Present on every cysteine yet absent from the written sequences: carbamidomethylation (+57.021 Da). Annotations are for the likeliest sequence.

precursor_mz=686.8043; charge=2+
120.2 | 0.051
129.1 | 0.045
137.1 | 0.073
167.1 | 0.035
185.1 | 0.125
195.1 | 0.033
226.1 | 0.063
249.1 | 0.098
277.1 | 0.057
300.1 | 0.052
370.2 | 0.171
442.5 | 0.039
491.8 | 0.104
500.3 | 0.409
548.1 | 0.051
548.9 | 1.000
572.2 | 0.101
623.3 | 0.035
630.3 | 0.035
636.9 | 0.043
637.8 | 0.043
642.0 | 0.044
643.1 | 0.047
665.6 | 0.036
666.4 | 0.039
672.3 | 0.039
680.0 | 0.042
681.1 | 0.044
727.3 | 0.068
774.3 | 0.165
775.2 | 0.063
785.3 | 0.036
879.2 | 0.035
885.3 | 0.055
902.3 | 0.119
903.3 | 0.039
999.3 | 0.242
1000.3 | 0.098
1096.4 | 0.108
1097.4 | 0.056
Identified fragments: y10++ = 548.9, y9++ = 500.3, y9 = 999.3, y3 = 370.2, y7 = 774.3, y1 = 185.1, y8 = 902.3, y10 = 1096.4, y5 = 572.2, y9 iso1 = 1000.3, a2 = 249.1, y7 iso1 = 775.2, b2 = 277.1, y10 iso1 = 1097.4, y8-NH3 = 885.3, y8 iso1 = 903.3, y1-H2O = 167.1
Candidate sequences:
1. FEPPQSDSDGQR(+10.01)	0.99
Molecular formula: C50[13C]6H83N13[15N]4O23
Matched intensity: 73%
Bonds covered: 7 of 11
Species: Homo sapiens
Precursor neutral mass: 1371.594 Da

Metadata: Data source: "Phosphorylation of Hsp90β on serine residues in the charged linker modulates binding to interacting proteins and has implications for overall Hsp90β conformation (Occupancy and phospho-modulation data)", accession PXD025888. This one is from Homo sapiens. These spectra were measured on Orbitrap Fusion. Low-resolution MS/MS; allow 0.5 m/z on fragment masses.